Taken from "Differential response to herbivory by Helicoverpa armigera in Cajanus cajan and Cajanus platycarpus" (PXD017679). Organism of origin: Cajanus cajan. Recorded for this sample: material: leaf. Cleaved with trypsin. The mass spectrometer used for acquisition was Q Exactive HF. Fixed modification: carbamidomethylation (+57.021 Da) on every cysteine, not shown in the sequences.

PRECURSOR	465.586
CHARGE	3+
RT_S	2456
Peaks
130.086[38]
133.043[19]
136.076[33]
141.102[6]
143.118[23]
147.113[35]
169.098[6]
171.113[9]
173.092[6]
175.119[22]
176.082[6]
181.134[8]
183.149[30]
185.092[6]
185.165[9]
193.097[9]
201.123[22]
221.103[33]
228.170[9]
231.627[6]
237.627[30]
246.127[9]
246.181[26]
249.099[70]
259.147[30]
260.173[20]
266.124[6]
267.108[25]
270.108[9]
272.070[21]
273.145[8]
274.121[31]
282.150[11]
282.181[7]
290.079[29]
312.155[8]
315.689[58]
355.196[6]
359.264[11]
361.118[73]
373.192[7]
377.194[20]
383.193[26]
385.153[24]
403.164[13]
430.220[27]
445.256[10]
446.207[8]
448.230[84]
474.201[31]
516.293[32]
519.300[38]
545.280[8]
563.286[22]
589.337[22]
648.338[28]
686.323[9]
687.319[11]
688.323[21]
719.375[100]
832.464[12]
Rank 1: EHKAPIAECLVK, probability 0.99
Molecular formula: C61H103N17O18S | Matched intensity: 62% | Backbone bonds with an ion: 8 of 11
Peak assignments:
- y1, 147.11
- y2, 246.18
- y3, 359.26
- y4, 519.30
- y5, 648.34
- y6, 719.38
- y7, 832.46
- b2, 267.11
- b5, 563.29
- b5 2+, 282.15
- y1-NH3, 130.09
- y2-H2O, 228.17
- b2-H2O, 249.10
- b3-H2O, 377.19
- b4-H2O, 448.23
- b5-H2O, 545.28
- b5-H2O 2+, 273.15
- b8-NH3 2+, 430.22
- AP-CO internal, 141.10
- AP internal, 169.10
- CL-CO internal, 246.13
- EC-H2O internal, 272.07
- CL internal, 274.12
- API internal, 282.18
- EC internal, 290.08
- AEC internal, 361.12
- CLV internal, 373.19
- ECL-H2O internal, 385.15
- ECL internal, 403.16
- IAEC internal, 474.20
- imm(C(cam)), 133.04